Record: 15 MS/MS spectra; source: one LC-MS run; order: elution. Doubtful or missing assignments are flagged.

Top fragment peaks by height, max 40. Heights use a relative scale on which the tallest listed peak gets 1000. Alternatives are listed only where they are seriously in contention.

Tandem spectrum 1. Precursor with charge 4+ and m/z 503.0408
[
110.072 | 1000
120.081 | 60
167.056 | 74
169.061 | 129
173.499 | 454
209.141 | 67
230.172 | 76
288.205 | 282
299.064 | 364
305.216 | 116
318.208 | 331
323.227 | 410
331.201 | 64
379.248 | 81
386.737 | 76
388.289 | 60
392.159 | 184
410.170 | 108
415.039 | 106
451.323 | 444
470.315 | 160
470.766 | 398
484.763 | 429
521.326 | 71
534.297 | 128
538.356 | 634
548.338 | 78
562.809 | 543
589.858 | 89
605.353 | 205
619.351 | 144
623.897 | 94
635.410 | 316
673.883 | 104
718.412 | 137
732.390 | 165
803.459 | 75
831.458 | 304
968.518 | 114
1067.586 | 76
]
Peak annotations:
mz,ion
110.072,imm H
538.356,y2
562.809,b9++
451.323,y1
484.763,b7++
318.208,y3++
635.410,y3
831.458,b6
732.390,b5
619.351,b10++
534.297,b8++
305.216,cleaved tag
968.518,b7
589.858,y8++
386.737,y4++
1067.586,b8
803.459,a6
521.326,y7++
Interpretation: [TMTpro]-AN[Ammonia-loss]GTTVHVGIHPSK[TMTpro], 0.70

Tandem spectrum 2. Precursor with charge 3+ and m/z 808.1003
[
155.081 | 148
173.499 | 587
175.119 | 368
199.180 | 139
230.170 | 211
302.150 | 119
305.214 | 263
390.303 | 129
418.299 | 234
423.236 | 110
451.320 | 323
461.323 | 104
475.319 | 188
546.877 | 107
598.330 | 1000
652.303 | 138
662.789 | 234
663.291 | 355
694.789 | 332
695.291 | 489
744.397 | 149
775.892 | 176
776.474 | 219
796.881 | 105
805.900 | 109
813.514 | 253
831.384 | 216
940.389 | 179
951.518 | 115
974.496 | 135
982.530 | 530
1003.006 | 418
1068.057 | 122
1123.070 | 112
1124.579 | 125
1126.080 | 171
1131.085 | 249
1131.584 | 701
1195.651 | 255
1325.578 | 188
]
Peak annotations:
mz,ion
598.330,y12++
982.530,y10
1003.006,y21++
175.119,y1
305.214,cleaved tag
1195.651,y12
813.514,b6
418.299,b1
475.319,b2
974.496,y20++
390.303,a1
1068.057,b20++
796.881,y16-NH3++
Interpretation: [TMTpro]-LGPLGAP[Oxidation]GEDGRP[Oxidation]GPP[Oxidation]GSIGIR, 0.35

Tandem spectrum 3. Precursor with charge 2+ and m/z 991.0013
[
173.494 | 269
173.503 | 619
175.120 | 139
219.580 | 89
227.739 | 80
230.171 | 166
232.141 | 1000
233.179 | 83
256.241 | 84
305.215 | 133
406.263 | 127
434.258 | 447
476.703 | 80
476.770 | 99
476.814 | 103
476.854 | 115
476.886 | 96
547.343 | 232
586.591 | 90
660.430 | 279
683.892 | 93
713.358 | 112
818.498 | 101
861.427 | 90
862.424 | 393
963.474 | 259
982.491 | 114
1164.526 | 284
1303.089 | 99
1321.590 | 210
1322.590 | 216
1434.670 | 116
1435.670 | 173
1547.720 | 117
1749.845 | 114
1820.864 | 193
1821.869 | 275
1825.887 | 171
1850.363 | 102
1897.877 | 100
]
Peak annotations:
mz,ion
232.141,y2
434.258,b1
660.430,b3
547.343,b2
1322.590,y13 iso1
1321.590,y13
1435.670,y14 iso1
175.120,y1
305.215,cleaved tag
406.263,a1
1434.670,y14
982.491,parent-NH3++
818.498,b5
Interpretation: [TMTpro]-EILGTAQ[Deamidated]SVGC[Carbamidomethyl]NVDGR, 0.50 or [TMTpro]-EILGTAQSVGC[Carbamidomethyl]N[Deamidated]VDGR, 0.30

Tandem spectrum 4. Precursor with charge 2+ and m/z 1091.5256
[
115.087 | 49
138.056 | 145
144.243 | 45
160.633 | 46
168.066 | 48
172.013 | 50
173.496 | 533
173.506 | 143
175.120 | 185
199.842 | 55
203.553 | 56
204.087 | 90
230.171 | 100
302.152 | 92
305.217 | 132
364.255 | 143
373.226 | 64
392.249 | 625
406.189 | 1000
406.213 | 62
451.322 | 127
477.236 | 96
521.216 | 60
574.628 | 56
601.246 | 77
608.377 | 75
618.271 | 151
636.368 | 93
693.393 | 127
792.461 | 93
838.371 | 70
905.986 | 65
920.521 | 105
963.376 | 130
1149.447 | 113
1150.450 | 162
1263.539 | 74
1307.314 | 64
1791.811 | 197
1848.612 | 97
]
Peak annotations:
mz,ion
406.189,y3
392.249,b1
175.120,y1
618.271,y5
364.255,a1
305.217,cleaved tag
963.376,y8
693.393,b4
1149.447,y10
920.521,b6
792.461,b5
636.368,b3
302.152,internal-PFG
601.246,y5-NH3
608.377,a3
838.371,y15-H2O++
521.216,y4
Interpretation: [TMTpro]-SPFGVQIGEAC[Carbamidomethyl]NPN[Deamidated]AC[Carbamidomethyl]R, 0.99
Taxon: Mus musculus

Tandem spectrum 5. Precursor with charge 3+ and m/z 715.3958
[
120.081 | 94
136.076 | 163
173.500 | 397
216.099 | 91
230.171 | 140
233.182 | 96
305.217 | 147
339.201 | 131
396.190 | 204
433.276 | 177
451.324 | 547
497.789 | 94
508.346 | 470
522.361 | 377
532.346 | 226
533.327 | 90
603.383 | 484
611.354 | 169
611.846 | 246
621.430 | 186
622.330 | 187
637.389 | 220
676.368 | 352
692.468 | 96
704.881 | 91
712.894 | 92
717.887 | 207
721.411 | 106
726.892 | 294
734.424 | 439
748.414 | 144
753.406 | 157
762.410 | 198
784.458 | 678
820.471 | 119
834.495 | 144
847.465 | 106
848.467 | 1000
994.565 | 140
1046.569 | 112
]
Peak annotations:
mz,ion
848.467,b5
784.458,y4
451.324,y1
603.383,b3
734.424,b4
522.361,y2
532.346,b2
637.389,y3
433.276,b1
305.217,cleaved tag
820.471,a5
1046.569,b7
120.081,imm F
216.099,internal-TN
Interpretation: [TMTpro]-QVAMNPTNTVFDAK[TMTpro], 0.99
Taxon: Mus musculus

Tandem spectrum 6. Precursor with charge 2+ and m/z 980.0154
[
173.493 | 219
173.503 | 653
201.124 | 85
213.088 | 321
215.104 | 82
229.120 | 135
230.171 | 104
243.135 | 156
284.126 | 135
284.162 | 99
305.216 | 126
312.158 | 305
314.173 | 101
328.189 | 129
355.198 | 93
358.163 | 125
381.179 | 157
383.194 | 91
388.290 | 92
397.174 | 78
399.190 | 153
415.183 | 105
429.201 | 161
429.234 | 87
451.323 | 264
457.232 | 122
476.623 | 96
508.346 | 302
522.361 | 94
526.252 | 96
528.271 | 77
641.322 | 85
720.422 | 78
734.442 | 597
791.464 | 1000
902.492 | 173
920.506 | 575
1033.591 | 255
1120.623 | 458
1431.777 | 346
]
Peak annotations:
mz,ion
791.464,y5
734.442,y4
920.506,y6
1120.623,y8
1431.777,y11
213.088,internal-PD
312.158,internal-PDV
508.346,y2
451.323,y1
1033.591,y7
902.492,y6-H2O
429.201,internal-DIEA
243.135,internal-IE
399.190,internal-PDVS
229.120,internal-DI
284.126,internal-APD
328.189,b3
305.216,cleaved tag
358.163,internal-DIE
457.232,b4
314.173,internal-IEA
383.194,internal-APDV
429.234,a4
641.322,internal-PDVSIE
201.124,internal-SI
215.104,b2
528.271,b5
Interpretation: VDIEAPDVSIEGPEGK[TMTpro], 0.99
Taxon: Mus musculus

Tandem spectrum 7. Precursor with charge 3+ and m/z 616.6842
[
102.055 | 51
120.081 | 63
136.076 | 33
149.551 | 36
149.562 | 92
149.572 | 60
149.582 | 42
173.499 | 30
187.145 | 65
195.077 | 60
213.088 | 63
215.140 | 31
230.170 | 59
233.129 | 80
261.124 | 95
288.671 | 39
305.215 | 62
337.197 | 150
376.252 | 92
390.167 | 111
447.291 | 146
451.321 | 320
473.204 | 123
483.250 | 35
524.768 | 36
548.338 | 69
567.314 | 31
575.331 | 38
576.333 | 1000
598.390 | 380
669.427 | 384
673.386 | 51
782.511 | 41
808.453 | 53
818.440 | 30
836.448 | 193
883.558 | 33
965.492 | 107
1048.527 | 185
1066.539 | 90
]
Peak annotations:
mz,ion
576.333,b3
669.427,y3
598.390,y2
451.321,y1
836.448,b5
1048.527,b7-H2O
447.291,b2
390.167,internal-EPY
965.492,b6
261.124,internal-PY
376.252,b1
1066.539,b7
233.129,internal-PY-CO
548.338,a3
187.145,internal-TI-CO
120.081,imm F
305.215,cleaved tag
808.453,a5
102.055,imm E
673.386,b4
782.511,y4
883.558,y5
136.076,imm Y
215.140,internal-TI
818.440,b5-H2O
Interpretation: [TMTpro]-AAEPYETIAFK[TMTpro], 0.99
Taxon: Mus musculus

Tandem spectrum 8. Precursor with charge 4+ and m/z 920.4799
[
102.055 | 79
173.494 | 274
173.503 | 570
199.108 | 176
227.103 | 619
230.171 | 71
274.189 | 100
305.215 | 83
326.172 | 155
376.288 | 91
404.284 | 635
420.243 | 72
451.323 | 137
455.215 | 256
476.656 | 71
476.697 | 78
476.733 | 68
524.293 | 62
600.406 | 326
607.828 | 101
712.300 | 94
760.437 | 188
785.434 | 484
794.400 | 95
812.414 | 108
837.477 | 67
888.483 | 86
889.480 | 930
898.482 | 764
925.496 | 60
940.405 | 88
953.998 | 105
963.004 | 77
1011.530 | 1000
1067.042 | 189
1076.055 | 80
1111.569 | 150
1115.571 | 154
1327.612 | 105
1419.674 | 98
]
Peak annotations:
mz,ion
1011.530,y14++
889.480,b5
898.482,y12++
404.284,b1
227.103,internal-EP
785.434,y10++
600.406,b3
455.215,internal-EPEV
1067.042,y15-H2O++
760.437,b4
199.108,internal-EP-CO
326.172,internal-PEV
1115.571,b7
1111.569,y16++
451.323,y1
953.998,y13-H2O++
712.300,internal-PVC[Carbamidomethyl]EPE
376.288,a1
305.215,cleaved tag
1076.055,y15++
102.055,imm E
963.004,y13++
Interpretation: [TMTpro]-VPVC[Carbamidomethyl]EPEVELAEPEPEPELEHVREEK[TMTpro] isolated at M+1, 0.90
Taxon: Mus musculus

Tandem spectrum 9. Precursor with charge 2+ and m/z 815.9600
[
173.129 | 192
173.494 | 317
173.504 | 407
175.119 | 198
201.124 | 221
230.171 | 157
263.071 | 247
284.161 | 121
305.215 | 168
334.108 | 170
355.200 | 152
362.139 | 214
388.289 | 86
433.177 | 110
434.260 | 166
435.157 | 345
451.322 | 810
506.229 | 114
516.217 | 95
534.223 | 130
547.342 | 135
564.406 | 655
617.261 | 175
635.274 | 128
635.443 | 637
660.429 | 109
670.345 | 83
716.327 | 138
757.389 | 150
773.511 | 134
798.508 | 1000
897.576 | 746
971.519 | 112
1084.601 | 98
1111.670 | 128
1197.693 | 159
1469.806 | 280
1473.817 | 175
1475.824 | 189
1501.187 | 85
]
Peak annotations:
mz,ion
798.508,y4
451.322,y1
897.576,y5
564.406,y2
635.443,y3
435.157,internal-TAM[Oxidation]D
263.071,internal-M[Oxidation]D
201.124,b2
362.139,internal-M[Oxidation]DV
173.129,a2
617.261,b6-H2O
334.108,internal-AM[Oxidation]D
305.215,cleaved tag
355.200,b4-H2O
716.327,b7-H2O
1111.670,y7
635.274,b6
284.161,b3-H2O
433.177,internal-AM[Oxidation]DV
670.345,b7-CH4SO
Interpretation: TVTAM[Oxidation]DVVYALK[TMTpro], 0.99

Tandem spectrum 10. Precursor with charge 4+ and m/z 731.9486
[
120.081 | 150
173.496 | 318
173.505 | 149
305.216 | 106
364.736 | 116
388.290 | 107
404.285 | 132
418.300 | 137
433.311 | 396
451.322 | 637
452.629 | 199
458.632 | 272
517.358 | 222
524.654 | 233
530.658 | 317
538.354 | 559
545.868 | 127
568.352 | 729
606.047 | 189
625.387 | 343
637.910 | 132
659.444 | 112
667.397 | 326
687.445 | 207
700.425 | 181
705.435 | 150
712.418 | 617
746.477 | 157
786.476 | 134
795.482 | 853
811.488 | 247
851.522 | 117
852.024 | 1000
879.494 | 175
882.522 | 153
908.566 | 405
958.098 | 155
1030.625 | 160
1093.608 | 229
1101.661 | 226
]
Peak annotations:
mz,ion
852.024,b11++
795.482,b10++
568.352,b11+++
451.322,y1
712.418,y4
538.354,y2
908.566,b12++
433.311,b1
625.387,y3
530.658,b10+++
458.632,b8+++
811.488,y5
517.358,b4++
687.445,b8++
606.047,b12+++
958.098,b13++
882.522,y6
705.435,b15+++
786.476,b10-H2O++
637.910,b7++
545.868,b5++
305.216,cleaved tag
Interpretation: [TMTpro]-KK[TMTpro]PAGPSVSELIVQAVSSSK[TMTpro], 0.90 or K[TMTpro]K[TMTpro]PAGPSVSELIVQAVSSSK[TMTpro], 0.10
Taxon: Mus musculus

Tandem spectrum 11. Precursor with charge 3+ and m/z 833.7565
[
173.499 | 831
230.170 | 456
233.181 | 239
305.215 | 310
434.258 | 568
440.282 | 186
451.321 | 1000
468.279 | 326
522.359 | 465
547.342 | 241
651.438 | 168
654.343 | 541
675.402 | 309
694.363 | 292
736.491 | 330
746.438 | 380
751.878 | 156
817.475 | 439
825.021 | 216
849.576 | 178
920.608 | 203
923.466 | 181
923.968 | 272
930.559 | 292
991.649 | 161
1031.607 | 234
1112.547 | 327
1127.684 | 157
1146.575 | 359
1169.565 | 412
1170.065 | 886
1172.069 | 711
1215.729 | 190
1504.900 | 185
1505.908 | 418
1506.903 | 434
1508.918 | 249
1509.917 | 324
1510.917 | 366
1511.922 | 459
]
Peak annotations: -
Interpretation: no reliable match

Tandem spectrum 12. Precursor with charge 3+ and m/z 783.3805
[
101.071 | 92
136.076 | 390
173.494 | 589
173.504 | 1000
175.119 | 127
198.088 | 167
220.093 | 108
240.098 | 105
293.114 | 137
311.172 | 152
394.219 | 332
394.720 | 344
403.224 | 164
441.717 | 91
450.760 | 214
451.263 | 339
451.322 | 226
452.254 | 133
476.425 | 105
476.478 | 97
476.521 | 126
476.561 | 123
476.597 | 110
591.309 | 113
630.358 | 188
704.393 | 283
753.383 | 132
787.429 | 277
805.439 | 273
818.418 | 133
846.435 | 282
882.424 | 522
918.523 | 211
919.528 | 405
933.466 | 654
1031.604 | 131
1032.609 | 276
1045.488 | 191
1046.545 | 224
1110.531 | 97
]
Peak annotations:
mz,ion
933.466,y9
882.424,b5
136.076,imm Y
846.435,y8
1046.545,y10
1045.488,b6
630.358,y6
452.254,b1
753.383,b4
175.119,y1
1110.531,b7-CH4SO
101.071,imm Q
Interpretation: [TMTpro]-M[Oxidation]VSDEYEQLSSEALEAAR, 0.99

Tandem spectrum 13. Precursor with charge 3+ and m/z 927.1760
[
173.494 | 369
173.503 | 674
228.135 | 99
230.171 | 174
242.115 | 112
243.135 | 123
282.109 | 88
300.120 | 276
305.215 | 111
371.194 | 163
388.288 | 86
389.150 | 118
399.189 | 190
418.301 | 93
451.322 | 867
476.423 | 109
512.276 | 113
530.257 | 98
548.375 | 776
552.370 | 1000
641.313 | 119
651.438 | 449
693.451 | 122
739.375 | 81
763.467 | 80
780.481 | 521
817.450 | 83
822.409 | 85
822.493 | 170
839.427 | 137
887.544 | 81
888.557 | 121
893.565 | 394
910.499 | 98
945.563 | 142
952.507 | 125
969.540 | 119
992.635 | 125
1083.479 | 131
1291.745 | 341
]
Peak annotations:
mz,ion
552.370,y2
451.322,y1
780.481,y4
651.438,y3
893.565,y5
1291.745,y9
300.120,internal-PSD
399.189,internal-PSDV
839.427,b8-NH3
992.635,y6
952.507,b9-NH3
243.135,internal-LE
641.313,internal-PSDVLE
969.540,b9
512.276,internal-PSDVL
305.215,cleaved tag
228.135,b2
530.257,b5
282.109,internal-PSD-H2O
739.375,b7-H2O
Interpretation: LNSNTQVVLLSATM[Oxidation]PSDVLEVTK[TMTpro], 0.90
Taxon: Mus musculus

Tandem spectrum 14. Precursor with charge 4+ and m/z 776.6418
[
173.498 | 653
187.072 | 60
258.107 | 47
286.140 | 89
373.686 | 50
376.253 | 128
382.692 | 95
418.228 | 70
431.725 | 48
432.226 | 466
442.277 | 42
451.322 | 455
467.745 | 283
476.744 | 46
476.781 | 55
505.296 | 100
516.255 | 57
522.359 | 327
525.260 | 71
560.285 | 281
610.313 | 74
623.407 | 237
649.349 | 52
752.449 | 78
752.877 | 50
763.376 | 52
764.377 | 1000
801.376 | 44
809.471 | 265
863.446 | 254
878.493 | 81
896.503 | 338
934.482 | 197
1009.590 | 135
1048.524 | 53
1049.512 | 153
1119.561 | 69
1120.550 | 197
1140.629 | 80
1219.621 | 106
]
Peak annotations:
mz,ion
764.377,b5
451.322,y1
896.503,y6
522.359,y2
809.471,y5
863.446,b6
623.407,y3
1120.550,b9
934.482,b7
1049.512,b8
1009.590,y7
376.253,b1
1219.621,b10
505.296,b2
286.140,internal-DVA
878.493,y6-H2O
1140.629,y8
752.449,y4
187.072,internal-EG
649.349,b4
258.107,internal-AN[Deamidated]A
Interpretation: [TMTpro]-AEGSDVAN[Deamidated]AVLDGADC[Carbamidomethyl]IMLSGETAK[TMTpro], 0.98
Taxon: Mus musculus

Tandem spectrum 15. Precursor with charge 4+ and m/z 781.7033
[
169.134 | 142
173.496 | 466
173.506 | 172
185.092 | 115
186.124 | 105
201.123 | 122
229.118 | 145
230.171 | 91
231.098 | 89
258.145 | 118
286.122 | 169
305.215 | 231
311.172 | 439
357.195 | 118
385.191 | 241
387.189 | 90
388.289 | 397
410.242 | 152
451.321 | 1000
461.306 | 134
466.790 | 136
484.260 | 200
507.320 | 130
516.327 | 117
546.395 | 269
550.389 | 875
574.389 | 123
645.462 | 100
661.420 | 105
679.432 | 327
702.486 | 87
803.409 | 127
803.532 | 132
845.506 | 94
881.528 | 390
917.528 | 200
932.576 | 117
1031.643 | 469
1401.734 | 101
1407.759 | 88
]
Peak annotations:
mz,ion
451.321,y1
550.389,y2
1031.643,b7
311.172,internal-PVN
881.528,y5
679.432,y3
546.395,internal-LK[TMTpro]
385.191,internal-PGMV
305.215,cleaved tag
484.260,internal-PGMVV
917.528,b15++
286.122,internal-PGM
410.242,internal-PVNV
229.118,b2
507.320,b7-H2O++
201.123,a2
258.145,internal-TGV
516.327,b7++
661.420,y3-H2O
645.462,internal-VLK[TMTpro]
387.189,b4
231.098,internal-ET
702.486,internal-GVLK[TMTpro]
Interpretation: VETGVLK[TMTpro]PGMVVTFAPVNVTTEVK[TMTpro], 0.90
Taxon: Mus musculus

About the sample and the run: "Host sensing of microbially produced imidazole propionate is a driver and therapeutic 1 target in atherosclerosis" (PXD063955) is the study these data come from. Sample species: Mus musculus. The study tests whether the microbial metabolite imidazole propionate (ImP) drives atherosclerosis through the imidazoline-1 receptor in myeloid cells. Mouse bone marrow-derived macrophages and embryonic fibroblasts were treated in vitro with or without ImP (10 µM), with or without the receptor antagonist AGN192403, for 3 h, then analysed by proteomics and phosphoproteomics. Digestion of the proteins employed trypsin. Run on Orbitrap Fusion, fragmented with HCD.